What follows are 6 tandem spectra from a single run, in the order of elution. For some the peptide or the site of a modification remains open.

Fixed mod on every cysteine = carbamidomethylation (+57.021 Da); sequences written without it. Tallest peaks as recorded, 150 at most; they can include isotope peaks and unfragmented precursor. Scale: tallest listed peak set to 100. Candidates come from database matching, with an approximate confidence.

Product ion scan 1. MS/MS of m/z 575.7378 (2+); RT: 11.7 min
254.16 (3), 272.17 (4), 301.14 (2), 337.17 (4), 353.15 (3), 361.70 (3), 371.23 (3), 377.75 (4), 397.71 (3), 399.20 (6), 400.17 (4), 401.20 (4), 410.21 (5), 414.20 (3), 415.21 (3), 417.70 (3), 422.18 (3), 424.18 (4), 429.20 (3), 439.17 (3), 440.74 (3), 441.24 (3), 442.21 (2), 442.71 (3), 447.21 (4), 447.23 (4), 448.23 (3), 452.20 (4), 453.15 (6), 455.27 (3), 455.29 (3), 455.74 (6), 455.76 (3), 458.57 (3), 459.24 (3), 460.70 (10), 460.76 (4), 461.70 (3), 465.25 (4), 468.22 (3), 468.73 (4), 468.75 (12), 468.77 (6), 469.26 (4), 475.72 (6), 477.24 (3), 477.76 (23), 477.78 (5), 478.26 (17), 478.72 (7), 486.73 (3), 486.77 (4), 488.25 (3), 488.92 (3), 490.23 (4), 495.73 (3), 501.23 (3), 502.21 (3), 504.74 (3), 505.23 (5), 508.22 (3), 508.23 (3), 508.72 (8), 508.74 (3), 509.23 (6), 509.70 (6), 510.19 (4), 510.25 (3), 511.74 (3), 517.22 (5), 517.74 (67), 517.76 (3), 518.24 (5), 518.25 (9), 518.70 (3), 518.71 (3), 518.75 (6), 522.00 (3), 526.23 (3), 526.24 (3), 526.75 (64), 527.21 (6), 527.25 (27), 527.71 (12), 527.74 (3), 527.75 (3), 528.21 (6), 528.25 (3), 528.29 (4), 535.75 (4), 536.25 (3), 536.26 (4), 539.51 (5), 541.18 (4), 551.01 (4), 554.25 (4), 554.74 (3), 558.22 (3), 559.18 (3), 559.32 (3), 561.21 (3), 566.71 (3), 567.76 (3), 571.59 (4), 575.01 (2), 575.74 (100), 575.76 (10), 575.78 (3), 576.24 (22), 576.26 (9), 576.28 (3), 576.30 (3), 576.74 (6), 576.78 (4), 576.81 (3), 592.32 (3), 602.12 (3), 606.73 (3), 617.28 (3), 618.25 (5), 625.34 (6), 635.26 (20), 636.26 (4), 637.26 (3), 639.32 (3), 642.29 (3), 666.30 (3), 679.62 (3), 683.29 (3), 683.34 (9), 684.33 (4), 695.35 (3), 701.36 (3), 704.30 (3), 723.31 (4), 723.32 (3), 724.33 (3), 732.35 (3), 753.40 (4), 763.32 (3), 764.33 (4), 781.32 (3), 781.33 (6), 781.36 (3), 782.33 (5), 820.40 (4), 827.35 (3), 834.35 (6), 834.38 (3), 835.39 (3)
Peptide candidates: {"RSTSLS[Phospho]S[Phospho]PR": "outside chance, 30%", "RS[Phospho]TSLSS[Phospho]PR": "outside chance, 20%", "RSTS[Phospho]LSS[Phospho]PR": "outside chance, 20%", "RST[Phospho]SLSS[Phospho]PR": "outside chance, 5%"}
Observed mass: 1149.461 Da
Annotation for the first candidate:
575.74,prec 2+
526.75,prec-H3PO4 2+
527.25,prec-H3PO4 2+ isotope
576.24,prec 2+ isotope
781.33,b7-H3PO4
782.33,b7-H3PO4 isotope
272.17,y2
528.25,prec-H3PO4 2+ 3rd isotope
439.17,y3
414.20,b4-H2O
527.75,prec-H3PO4 2+ 2nd isotope
254.16,y2-H2O

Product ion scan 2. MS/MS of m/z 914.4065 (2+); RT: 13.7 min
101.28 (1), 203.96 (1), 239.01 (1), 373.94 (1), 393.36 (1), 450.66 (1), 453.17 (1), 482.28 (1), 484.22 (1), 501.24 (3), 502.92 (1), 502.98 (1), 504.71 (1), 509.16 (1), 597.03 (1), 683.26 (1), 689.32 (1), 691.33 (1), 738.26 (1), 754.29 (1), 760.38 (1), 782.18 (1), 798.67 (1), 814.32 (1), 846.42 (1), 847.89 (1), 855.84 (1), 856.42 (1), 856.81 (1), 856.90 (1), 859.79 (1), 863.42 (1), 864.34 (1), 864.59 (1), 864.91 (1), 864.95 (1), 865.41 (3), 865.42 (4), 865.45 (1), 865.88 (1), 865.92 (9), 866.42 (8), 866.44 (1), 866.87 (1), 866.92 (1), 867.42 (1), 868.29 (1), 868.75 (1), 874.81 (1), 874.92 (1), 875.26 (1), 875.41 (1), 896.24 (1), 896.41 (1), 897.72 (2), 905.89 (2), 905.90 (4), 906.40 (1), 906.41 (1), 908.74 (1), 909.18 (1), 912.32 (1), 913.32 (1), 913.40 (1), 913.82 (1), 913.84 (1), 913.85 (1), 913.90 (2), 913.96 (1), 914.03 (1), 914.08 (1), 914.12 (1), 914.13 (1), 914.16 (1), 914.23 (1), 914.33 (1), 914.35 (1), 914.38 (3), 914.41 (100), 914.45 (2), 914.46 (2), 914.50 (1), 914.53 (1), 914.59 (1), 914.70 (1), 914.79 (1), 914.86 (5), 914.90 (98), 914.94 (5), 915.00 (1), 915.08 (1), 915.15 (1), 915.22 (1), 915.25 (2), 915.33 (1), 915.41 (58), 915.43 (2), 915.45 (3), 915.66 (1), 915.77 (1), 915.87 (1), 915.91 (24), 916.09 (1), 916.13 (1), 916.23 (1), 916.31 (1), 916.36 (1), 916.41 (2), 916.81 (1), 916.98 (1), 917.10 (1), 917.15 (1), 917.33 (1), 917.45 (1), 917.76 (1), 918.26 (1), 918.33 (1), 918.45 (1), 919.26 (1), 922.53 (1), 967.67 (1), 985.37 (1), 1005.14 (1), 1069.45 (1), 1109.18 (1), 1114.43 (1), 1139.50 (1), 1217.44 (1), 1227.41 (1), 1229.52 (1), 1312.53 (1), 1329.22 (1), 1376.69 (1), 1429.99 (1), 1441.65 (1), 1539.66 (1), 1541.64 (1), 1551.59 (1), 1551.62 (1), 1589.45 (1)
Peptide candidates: {"RQSSGS[Phospho]ATNVASTPDNR": "outside chance, 35%", "RQSS[Phospho]GSATNVASTPDNR": "outside chance, 30%", "RQS[Phospho]SGSATNVASTPDNR": "outside chance, 20%"}
Observed mass: 1826.798 Da
Annotation for the first candidate:
914.41,prec 2+
865.41,prec-H3PO4 2+
501.24,y4
905.89,prec-NH3 2+
683.26,b6
906.40,prec-NH3 2+ isotope
484.22,y4-NH3
1441.65,b15-H3PO4
1312.53,y12
1539.66,b15
1139.50,b11
689.32,y6
754.29,b7

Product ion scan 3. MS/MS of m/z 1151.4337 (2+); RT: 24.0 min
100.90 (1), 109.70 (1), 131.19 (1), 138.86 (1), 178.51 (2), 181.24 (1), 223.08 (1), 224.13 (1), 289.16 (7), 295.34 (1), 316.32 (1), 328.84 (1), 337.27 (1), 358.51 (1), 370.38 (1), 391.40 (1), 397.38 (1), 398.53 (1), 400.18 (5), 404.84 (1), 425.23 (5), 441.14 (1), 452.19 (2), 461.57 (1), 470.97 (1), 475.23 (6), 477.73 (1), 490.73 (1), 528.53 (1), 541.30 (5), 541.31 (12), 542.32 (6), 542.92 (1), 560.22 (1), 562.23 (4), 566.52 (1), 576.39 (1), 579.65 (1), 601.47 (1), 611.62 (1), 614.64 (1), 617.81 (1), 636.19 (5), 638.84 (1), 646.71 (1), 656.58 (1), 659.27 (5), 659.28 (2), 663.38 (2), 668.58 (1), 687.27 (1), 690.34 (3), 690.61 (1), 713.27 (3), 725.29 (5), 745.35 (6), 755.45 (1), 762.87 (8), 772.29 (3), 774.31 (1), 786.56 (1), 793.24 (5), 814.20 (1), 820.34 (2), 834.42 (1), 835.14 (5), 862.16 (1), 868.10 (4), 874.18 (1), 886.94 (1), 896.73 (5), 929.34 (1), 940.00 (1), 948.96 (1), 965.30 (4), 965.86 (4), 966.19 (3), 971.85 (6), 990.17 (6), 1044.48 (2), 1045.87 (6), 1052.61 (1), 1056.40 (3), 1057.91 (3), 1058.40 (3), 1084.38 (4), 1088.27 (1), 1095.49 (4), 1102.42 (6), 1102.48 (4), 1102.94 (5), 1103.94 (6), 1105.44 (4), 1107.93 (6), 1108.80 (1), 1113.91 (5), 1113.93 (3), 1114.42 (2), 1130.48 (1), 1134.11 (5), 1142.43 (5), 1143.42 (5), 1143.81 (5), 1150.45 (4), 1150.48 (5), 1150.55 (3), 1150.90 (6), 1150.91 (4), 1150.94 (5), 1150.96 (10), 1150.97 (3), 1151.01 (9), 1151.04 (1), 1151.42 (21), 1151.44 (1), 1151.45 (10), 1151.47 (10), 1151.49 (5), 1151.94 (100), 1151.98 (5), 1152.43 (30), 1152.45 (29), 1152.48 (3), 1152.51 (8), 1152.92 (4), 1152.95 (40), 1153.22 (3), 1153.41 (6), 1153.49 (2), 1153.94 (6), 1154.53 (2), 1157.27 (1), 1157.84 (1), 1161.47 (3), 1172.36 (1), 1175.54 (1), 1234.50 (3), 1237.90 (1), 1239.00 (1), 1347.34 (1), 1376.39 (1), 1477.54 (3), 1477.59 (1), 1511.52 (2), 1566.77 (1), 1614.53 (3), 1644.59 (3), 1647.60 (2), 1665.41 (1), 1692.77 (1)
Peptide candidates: {"RVSADSEEDS[Phospho]DEQDPGQWDG": "probable, 85%"}
Observed mass: 2300.853 Da
Annotation:
745.35,b7
659.27,y6
1142.43,prec-H2O 2+
1113.91,b19 2+
562.23,y5
1056.40,b18 2+
1511.52,b13-NH3
1114.42,b19 2+ isotope
774.31,y7
1151.44,prec 2+

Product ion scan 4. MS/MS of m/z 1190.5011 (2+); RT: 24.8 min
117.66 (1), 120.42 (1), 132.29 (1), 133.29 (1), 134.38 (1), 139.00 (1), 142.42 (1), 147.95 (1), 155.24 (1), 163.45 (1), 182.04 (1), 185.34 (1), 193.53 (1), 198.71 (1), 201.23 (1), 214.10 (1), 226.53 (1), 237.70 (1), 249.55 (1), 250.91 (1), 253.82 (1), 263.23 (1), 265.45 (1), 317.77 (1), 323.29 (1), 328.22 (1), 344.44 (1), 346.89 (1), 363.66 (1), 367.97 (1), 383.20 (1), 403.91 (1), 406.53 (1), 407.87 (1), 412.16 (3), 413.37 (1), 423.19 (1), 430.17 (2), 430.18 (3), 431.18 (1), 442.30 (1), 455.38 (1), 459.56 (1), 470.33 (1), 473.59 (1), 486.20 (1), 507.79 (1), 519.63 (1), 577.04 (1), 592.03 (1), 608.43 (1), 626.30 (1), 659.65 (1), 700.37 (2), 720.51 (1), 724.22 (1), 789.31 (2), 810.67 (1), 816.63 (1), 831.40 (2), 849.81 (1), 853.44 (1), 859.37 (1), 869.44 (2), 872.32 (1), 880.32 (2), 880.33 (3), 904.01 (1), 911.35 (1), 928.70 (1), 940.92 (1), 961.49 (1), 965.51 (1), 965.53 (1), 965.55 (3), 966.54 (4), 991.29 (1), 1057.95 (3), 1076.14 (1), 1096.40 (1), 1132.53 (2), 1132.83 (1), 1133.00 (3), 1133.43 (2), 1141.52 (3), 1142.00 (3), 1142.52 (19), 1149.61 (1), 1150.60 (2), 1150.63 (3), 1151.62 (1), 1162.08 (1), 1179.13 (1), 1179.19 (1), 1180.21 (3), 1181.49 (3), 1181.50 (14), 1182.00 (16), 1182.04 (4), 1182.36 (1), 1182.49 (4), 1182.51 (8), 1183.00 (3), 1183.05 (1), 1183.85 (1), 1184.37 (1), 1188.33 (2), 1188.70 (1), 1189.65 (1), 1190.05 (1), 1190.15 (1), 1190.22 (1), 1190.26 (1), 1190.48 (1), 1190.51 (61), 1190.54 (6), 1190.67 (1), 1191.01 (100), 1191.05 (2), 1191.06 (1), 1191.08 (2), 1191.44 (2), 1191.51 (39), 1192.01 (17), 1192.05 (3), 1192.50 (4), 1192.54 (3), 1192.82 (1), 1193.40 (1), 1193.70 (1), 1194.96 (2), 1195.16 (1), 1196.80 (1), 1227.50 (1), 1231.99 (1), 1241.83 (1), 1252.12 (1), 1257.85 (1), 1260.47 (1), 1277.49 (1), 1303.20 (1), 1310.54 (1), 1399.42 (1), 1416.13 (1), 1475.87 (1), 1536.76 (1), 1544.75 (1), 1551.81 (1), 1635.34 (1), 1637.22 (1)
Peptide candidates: {"EHYPVSS[Phospho]PSS[Phospho]PSPPAQPGGVSR": "outside chance, 35%", "EHYPVS[Phospho]SPSS[Phospho]PSPPAQPGGVSR": "outside chance, 25%", "EHYPVSS[Phospho]PS[Phospho]SPSPPAQPGGVSR": "outside chance, 10%", "EHYPVS[Phospho]SPS[Phospho]SPSPPAQPGGVSR": "outside chance, 10%"}
Observed mass: 2378.988 Da
Annotation for the first candidate:
1182.00,prec-H2O 2+ isotope
1181.50,prec-H2O 2+
1182.49,prec-H2O 2+ 2nd isotope
412.16,b3-H2O
1183.00,prec-H2O 2+ 3rd isotope
1141.52,prec-H3PO4 2+
430.17,b3
880.32,b7
700.37,y7
1133.43,b10-H3PO4
626.30,b5
431.18,b3 isotope
1149.61,y12
965.51,y10

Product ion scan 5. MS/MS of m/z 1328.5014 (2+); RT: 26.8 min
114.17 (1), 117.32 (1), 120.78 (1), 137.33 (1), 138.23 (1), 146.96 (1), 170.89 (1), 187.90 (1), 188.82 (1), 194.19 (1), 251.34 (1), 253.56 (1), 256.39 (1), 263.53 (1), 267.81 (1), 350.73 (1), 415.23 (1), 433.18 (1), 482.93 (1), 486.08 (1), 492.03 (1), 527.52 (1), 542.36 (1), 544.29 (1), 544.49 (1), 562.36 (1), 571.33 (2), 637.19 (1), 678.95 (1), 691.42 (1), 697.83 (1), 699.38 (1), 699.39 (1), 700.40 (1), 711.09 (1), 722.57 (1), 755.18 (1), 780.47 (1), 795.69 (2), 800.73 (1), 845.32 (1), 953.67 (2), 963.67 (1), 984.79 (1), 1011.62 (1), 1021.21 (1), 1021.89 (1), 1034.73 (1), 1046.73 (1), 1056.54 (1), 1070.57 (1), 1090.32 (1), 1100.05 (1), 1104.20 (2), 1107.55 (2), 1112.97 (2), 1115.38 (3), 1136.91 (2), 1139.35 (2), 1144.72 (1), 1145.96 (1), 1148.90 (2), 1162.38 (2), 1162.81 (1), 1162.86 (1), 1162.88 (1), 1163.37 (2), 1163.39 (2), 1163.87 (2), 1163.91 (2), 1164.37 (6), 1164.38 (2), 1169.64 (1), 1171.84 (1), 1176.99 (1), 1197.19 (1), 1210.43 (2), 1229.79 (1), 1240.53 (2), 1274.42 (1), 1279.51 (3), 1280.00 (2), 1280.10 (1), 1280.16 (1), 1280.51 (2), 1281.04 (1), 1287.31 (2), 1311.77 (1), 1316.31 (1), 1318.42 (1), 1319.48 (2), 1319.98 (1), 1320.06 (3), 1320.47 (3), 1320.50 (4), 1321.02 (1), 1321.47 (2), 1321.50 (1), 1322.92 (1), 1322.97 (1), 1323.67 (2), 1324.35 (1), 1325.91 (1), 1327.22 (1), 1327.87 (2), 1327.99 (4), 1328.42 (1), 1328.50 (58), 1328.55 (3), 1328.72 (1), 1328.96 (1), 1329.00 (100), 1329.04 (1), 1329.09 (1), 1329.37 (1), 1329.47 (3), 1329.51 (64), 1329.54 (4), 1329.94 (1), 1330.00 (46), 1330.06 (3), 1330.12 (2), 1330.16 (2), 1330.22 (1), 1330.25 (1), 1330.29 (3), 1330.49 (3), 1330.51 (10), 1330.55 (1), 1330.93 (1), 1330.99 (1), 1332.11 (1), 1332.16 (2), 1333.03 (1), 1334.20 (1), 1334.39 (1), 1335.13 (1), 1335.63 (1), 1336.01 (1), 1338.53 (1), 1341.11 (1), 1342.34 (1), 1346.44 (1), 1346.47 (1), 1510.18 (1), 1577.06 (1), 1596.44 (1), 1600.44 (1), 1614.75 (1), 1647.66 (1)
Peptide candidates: {"CSS[Phospho]S[Phospho]SGGGSSGDEDGLELDGAPGGGKR": "outside chance, 10%", "CSSS[Phospho]S[Phospho]GGGSSGDEDGLELDGAPGGGKR": "outside chance, 10%", "CS[Phospho]SS[Phospho]SGGGSSGDEDGLELDGAPGGGKR": "outside chance, 5%", "CS[Phospho]S[Phospho]SSGGGSSGDEDGLELDGAPGGGKR": "outside chance, 5%"}
Observed mass: 2654.988 Da
Annotation for the first candidate:
1320.47,prec-H2O 2+ 2nd isotope
1279.51,prec-H3PO4 2+
1319.48,prec-H2O 2+
1323.67,y14-H2O
571.33,y6
699.39,y8
1319.98,prec-H2O 2+ isotope
1056.54,y11
700.40,y8 isotope
1169.64,y12
1600.44,b16

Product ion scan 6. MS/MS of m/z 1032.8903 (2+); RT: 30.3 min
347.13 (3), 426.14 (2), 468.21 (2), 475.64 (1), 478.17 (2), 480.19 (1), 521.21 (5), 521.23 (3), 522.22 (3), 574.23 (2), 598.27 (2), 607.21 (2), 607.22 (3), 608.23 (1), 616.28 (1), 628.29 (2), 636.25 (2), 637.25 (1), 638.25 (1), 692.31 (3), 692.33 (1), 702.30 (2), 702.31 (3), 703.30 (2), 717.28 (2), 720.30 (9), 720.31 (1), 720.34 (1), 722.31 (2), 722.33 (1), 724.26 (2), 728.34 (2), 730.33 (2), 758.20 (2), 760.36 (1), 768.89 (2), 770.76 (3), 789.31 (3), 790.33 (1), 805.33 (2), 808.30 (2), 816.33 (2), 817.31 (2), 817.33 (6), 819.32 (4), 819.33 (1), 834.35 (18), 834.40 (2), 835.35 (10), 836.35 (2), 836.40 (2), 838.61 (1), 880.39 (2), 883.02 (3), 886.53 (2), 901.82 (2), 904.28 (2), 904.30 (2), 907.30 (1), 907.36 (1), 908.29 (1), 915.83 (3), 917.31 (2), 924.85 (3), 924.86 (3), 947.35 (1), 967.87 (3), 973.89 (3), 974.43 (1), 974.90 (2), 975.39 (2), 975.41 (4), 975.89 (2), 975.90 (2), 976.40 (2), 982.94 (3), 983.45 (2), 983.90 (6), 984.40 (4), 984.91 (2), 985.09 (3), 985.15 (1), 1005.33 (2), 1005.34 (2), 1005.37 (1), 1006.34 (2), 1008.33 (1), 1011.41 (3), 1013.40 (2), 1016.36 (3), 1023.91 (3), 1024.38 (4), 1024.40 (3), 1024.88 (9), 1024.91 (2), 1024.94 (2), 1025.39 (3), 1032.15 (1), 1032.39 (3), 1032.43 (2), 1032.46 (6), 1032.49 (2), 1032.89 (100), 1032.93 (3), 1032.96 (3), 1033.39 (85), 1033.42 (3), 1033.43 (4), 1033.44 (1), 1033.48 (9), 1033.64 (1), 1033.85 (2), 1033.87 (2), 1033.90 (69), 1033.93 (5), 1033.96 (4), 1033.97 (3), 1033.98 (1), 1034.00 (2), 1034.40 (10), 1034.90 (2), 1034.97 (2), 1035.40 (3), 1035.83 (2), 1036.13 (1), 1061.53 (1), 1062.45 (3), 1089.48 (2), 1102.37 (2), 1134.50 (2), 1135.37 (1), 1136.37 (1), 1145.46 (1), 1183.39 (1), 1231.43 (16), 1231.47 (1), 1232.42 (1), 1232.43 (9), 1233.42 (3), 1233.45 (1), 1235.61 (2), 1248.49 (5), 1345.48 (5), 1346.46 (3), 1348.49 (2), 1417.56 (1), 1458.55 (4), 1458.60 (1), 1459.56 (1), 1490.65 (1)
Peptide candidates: {"MSMQELNPETS[Phospho]TDCDAR": "uncertain, 60%", "MSMQELNPETST[Phospho]DCDAR": "outside chance, 30%", "MSMQELNPET[Phospho]STDCDAR": "outside chance, 5%"}
Observed mass: 2063.766 Da
Annotation for the first candidate:
1032.89,prec 2+
1033.39,prec 2+ isotope
834.35,b7
1231.43,y10
835.35,b7 isotope
1232.43,y10 isotope
1024.88,prec-NH3 2+ isotope
817.33,b7-NH3
983.90,prec-H3PO4 2+
1345.48,y11
521.21,y4
984.40,prec-H3PO4 2+ isotope
1024.38,prec-NH3 2+
1458.55,y12
1025.39,prec-NH3 2+ 2nd isotope
607.22,b5
522.22,y4 isotope
702.30,b6-H2O
816.33,b7-H2O
904.28,y7
984.91,prec-H3PO4 2+ 2nd isotope
703.30,b6-H2O isotope
1005.34,y8
636.25,y5
1006.34,y8 isotope
836.35,b7 2nd isotope
478.17,b4
907.36,y8-H3PO4
1459.56,y12 isotope
1233.45,y10 2nd isotope
720.31,b6

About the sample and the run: The analysed material came from Homo sapiens. Recorded for this sample: strain: HEK293T; material: cell lysate; extract: TiO2 phosphopeptide enrichment. The protease here was trypsin.